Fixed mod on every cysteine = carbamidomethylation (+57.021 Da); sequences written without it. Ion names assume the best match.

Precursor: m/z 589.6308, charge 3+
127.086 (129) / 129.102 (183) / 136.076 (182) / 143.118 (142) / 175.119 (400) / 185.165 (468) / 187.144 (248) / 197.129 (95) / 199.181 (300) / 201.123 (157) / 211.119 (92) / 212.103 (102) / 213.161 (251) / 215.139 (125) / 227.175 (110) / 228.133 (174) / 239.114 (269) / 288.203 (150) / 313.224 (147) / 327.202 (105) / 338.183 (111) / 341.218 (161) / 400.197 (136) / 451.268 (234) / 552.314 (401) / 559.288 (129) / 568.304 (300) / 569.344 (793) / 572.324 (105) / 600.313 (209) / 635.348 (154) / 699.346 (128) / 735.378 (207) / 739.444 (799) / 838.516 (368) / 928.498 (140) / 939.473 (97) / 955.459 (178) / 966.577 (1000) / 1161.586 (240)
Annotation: {"imm Y": 136.076, "y1": 175.119, "y2": 338.183, "b3": 400.197, "y3": 451.268, "y4": 552.314, "a5": 572.324, "b5": 600.313, "y5-CH4SO": 635.348, "y5": 699.346, "b8": 955.459}
Interpretation: YVHLSPEELM(ox)TLYR
Estimated confidence: 99%
Modifications: oxidation on M10
Calculated monoisotopic mass: 1765.8709 Da
Precursor error: -0.2 ppm
Share of listed intensity explained: 23%
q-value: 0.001
Protein match: Biosynthetic arginine decarboxylase (speA, Q9HUX1)
Species: Pseudomonas aeruginosa
Measured neutral mass: 1765.871 Da

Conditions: This one is from Pseudomonas aeruginosa BWHPSA046. Sample details: strain: PAO1; material: total cell lysate; extract: streptavidin enrichment of desthiobiotin-clicked proteins. Protease: trypsin. Tandem mass spectra were obtained on Q Exactive Plus. Note that fragments of known charge are reported as if singly charged.